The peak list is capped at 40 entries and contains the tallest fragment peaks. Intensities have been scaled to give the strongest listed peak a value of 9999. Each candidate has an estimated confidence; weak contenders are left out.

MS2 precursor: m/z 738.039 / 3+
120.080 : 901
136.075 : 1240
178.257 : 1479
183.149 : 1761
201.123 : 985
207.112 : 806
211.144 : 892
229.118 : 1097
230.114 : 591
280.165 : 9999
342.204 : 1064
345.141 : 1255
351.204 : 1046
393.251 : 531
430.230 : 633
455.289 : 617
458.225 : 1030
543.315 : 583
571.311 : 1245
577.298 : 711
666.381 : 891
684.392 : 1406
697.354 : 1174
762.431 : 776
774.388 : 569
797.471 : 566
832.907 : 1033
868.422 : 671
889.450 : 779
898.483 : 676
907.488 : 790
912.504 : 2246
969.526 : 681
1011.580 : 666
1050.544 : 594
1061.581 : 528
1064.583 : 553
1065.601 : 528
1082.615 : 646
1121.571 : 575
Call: AYSILGFMAHAYIWASGTPR (confidence 90%)
Modifications: none; Chemical formula: C104H150N26O26S; Matched intensity: 15%; Bond coverage: 5 of 19; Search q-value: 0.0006
Annotation:
* 120.08 = imm(F)
* 136.08 = imm(Y)
* 207.11 = a2
* 774.39 = y7
* 832.91 = y15 2+
* 889.45 = y16 2+
* 1050.54 = y9
* 1121.57 = y10

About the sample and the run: Experimental condition: organism: Saccharomyces cerevisiae. Enzyme used for proteolysis: trypsin. Fragmentation was done with HCD.